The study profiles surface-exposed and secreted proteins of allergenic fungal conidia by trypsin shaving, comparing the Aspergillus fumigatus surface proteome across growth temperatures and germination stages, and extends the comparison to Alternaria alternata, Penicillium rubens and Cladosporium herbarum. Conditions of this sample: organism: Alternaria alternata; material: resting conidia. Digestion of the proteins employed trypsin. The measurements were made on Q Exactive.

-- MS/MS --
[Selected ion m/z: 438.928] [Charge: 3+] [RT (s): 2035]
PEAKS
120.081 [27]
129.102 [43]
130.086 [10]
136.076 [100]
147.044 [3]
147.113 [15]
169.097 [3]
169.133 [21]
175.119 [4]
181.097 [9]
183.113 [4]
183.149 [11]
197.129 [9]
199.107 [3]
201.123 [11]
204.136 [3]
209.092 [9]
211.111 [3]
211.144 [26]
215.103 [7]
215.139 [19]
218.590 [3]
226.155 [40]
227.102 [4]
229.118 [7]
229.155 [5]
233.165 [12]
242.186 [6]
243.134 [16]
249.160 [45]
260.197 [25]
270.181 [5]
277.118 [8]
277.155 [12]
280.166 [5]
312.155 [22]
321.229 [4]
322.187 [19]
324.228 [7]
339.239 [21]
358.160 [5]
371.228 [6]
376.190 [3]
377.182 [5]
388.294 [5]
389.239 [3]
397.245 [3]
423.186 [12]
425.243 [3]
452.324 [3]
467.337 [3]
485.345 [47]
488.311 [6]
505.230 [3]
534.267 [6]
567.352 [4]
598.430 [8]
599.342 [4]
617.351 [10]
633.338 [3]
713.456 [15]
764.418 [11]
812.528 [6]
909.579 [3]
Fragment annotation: 147.113 y1, 260.197 y2, 388.294 y3, 485.345 y4, 598.430 y5, 713.456 y6, 812.528 y7, 909.579 y8, 277.155 b2, 129.102 y1-18, 130.086 y1-17, 242.186 y2-18, 467.337 y4-18, 567.352 y10-18^2, 249.160 a2, 312.155 int(PVD), 339.239 int(IPK), 425.243 int(PVDI), 452.324 int(IPKI), 136.076 immonium Y
Candidate: YLEPVDIPKIK, probability 99%
PTMs: none
Theoretical neutral mass: 1313.7595 Da
Bonds covered: 9 of 10
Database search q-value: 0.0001
Neutral mass: 1313.762 Da
Peptide ends: one end was not made by the enzyme
Residues whose order the peaks leave open: Y1-L2